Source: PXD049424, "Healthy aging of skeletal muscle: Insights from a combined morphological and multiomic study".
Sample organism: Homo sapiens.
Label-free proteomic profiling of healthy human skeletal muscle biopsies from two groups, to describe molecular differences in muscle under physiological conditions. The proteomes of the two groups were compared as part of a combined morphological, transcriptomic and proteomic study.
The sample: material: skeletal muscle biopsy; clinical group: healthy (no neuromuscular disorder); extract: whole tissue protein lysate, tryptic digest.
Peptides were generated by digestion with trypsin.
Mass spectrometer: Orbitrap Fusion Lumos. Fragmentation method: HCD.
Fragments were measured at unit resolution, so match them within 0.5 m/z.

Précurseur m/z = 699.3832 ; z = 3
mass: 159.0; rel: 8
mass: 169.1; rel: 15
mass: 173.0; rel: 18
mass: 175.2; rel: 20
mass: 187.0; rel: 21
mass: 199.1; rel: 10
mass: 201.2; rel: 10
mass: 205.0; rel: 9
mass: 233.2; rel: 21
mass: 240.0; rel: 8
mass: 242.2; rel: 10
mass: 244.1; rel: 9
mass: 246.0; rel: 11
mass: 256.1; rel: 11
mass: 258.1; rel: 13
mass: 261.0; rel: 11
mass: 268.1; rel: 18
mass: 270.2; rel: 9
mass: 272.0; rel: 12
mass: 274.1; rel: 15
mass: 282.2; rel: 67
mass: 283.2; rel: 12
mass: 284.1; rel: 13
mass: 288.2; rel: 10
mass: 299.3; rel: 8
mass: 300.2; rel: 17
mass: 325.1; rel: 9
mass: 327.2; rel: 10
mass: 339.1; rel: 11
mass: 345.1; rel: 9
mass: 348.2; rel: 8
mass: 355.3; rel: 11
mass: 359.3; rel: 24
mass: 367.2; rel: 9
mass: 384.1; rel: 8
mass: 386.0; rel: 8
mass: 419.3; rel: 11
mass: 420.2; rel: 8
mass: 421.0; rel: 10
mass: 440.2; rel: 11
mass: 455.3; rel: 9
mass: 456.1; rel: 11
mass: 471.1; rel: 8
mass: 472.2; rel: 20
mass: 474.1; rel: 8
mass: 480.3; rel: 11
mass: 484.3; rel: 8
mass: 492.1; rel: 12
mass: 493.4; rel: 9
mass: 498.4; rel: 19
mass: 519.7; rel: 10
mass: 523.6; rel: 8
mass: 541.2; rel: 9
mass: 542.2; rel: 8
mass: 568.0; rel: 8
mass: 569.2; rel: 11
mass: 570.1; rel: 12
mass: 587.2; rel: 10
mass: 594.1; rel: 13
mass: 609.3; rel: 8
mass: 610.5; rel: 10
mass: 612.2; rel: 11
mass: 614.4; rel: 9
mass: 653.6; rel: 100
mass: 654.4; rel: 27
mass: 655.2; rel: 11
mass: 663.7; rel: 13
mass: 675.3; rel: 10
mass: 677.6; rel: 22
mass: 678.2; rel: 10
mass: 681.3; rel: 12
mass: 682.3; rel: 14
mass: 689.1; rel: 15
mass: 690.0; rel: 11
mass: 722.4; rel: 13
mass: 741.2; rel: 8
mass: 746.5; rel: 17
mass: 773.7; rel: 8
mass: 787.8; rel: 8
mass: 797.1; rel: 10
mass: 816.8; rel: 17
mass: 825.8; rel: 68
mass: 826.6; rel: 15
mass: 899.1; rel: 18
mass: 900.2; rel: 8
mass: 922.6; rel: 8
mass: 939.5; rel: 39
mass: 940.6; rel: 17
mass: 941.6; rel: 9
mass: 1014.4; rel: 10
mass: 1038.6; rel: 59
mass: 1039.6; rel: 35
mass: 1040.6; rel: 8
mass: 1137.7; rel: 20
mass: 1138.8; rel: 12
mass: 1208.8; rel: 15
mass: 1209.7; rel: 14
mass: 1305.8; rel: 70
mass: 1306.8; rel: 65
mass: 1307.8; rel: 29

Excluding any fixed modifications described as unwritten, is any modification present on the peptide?
The answer is no.

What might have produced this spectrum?
VSLFGTDAPAVVNCLHILAR - 99%

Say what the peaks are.
653.6	y12^2
1305.8	y12
825.8	y16^2
282.2	b3-H2O
1306.8	y12 13C
1038.6	y9
939.5	y8
1039.6	y9 13C
359.3	y3
187.0	b2
1137.7	y10
175.2	y1
899.1	y17^2
746.5	y14^2
940.6	y8 13C
300.2	b3
689.1	y13^2
169.1	b2-H2O
1208.8	y11
1209.7	y11 13C
722.4	y6
1138.8	y10 13C
246.0	y2
419.3	a4
480.3	b10^2
797.1	y15^2
455.3	y4-NH3
609.3	y5
471.1	b10-H2O^2
787.8	y15-H2O^2

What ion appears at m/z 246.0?
Ion y2 is the peak at m/z 246.0: the last 2 residues (AR), charge 1+.

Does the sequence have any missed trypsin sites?
Missed cleavages: none.

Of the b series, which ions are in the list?
b2, b3 and b10.